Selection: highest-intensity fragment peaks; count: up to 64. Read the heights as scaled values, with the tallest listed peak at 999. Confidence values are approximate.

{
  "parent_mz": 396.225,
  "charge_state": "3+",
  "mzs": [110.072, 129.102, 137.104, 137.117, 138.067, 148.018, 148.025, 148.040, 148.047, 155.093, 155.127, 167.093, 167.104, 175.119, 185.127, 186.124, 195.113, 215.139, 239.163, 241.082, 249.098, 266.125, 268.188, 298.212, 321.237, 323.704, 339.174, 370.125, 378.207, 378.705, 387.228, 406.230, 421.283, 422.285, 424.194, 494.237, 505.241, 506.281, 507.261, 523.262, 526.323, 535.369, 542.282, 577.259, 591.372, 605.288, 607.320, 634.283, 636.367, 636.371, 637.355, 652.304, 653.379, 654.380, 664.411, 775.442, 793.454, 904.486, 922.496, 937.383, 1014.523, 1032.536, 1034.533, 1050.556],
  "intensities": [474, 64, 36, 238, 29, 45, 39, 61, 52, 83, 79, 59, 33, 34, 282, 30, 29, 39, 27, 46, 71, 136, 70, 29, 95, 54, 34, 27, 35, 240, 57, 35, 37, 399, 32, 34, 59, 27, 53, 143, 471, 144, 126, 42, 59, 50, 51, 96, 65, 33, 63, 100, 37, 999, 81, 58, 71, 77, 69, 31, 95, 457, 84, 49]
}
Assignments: y1 (185.127) | y4 2+ (268.188) | y2 (321.237) | y5-H2O 2+ (323.704) | y3 (422.285) | b4 (523.262) | y4 (535.369) | b5 (652.304) | y5 (664.411) | y6-H2O (775.442) | y6 (793.454) | y7-H2O (904.486) | y7 (922.496) | y8-H2O (1032.536) | y8 (1050.556)
Sequences that fit:
* K[Label:13C(6)15N(2)]QEEELTK[Label:13C(6)15N(2)]R[Label:13C(6)15N(4)]	99%
Modified residues: a heavy SILAC label on K1, a heavy SILAC label on K8 and a heavy SILAC label on R9; Molecular formula: C30[13C]18H85N7[15N]8O18; Intensity explained: 31%; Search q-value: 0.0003; From protein: UBX domain-containing protein 4 (UBXN4, Q92575); Position in protein: 241-249; Observed mass: 1185.653 Da

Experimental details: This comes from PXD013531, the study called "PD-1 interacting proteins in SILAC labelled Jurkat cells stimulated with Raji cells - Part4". The specimen is from Homo sapiens. The sample: strain: Jurkat T cells with heavy-labelled Raji B cells; material: PD-1-OST affinity-purified complexes from cell lysate; extract: Strep-Tactin affinity purification. Proteolytic enzyme: trypsin. Analysis was carried out on Orbitrap Fusion Lumos. The software merged each recognised isotope cluster into one peak at charge 1.